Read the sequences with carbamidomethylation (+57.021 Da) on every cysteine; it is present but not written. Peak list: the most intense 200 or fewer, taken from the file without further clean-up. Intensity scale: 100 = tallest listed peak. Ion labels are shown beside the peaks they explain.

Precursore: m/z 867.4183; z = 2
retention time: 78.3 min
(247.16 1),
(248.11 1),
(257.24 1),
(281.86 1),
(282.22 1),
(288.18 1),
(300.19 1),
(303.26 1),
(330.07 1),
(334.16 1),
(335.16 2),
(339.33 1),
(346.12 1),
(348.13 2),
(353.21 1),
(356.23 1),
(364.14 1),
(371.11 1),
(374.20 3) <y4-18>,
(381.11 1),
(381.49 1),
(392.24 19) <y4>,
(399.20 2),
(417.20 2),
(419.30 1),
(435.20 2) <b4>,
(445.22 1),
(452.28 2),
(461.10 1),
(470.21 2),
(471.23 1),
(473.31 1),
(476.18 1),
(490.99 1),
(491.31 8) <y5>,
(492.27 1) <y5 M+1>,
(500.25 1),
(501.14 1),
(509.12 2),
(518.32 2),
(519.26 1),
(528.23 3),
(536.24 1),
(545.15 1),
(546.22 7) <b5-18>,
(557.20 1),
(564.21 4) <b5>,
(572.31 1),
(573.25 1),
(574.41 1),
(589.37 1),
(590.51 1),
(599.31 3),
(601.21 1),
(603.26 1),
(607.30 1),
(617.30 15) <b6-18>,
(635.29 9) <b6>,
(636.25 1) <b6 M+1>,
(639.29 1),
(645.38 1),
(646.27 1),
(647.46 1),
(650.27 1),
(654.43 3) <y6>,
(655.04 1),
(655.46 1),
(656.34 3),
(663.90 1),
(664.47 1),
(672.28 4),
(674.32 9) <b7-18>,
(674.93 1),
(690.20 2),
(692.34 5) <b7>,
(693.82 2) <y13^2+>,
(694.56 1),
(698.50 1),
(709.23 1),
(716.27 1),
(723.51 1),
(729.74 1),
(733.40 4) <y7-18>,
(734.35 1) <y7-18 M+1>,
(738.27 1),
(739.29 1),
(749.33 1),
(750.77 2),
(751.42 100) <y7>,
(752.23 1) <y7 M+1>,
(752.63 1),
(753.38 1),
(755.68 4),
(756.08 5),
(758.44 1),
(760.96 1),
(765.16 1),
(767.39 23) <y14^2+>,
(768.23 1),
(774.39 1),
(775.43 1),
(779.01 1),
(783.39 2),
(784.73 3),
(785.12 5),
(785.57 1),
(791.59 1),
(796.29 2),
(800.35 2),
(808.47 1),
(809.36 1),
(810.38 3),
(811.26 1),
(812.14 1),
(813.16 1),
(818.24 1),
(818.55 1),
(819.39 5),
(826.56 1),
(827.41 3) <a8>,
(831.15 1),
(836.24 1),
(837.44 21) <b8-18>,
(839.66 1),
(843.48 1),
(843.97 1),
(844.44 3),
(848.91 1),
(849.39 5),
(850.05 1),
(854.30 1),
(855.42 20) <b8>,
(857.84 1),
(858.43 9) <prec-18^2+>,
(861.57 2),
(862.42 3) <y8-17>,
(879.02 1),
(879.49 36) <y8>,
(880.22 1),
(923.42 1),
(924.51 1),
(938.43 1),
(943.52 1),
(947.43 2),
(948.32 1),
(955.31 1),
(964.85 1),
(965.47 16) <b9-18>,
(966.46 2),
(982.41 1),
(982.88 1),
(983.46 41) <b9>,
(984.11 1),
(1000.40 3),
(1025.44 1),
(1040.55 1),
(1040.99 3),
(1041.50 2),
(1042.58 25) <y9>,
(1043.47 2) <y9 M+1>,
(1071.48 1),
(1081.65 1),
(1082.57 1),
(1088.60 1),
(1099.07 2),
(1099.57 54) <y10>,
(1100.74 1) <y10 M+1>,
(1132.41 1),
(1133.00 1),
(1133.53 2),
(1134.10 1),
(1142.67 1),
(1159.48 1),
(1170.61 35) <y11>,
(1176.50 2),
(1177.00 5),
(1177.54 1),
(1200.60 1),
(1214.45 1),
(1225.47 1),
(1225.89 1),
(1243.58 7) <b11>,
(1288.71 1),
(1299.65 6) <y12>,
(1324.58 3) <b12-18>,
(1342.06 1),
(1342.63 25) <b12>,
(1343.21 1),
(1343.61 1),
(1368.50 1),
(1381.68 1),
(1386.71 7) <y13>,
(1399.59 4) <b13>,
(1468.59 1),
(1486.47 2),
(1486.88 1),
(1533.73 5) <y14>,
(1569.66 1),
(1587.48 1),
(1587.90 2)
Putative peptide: TVFSEAGYQPYVGSTK 99%
Theoretical neutral mass: 1732.8308 Da; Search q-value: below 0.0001; Protein match: Nodulation protein E (AB1Y20_014637, A0AB34IBD7); Position in protein: 372-387; Neutral mass: 1732.822 Da; Order not fixed by the main ion series: T1-V2, S14-K16

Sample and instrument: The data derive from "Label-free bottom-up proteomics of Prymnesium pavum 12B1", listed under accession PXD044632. The sample analysed here came from Prymnesium parvum. Sample details: strain: 12B1; material: lyophilized cell pellet; extract: tryptic peptides (urea/SDS lysate). Cleavage enzyme: trypsin. The instrument was Orbitrap Fusion, and the fragmentation method was CID. Low-resolution MS/MS; allow 0.5 m/z on fragment masses.